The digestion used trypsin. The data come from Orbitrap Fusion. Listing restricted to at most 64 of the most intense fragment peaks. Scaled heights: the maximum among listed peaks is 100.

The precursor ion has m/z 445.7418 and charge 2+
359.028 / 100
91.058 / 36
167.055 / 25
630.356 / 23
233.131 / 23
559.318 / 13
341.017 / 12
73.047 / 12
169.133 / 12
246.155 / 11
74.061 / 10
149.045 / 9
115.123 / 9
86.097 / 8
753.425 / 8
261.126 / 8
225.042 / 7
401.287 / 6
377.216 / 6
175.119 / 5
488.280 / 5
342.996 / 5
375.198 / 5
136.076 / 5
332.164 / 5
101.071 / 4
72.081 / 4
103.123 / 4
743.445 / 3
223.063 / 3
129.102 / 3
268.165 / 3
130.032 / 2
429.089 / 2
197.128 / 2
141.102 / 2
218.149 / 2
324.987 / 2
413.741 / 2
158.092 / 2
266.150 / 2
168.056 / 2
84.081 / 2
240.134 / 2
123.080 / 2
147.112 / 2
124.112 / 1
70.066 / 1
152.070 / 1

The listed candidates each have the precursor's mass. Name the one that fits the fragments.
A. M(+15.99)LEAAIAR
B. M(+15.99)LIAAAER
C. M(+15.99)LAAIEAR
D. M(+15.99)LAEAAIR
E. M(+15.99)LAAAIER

C fits best.

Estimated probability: 99%
What each peak is: [(86.097, "imm(L/I)"), (158.092, "y1-NH3"), (175.119, "y1"), (197.128, "b2-CH4SO"), (233.131, "a2"), (246.155, "y2"), (261.126, "b2"), (268.165, "b3-CH4SO"), (332.164, "b3"), (375.198, "y3"), (413.741, "precursor-CH4SO^2+"), (488.280, "y4"), (559.318, "y5"), (630.356, "y6"), (743.445, "y7")]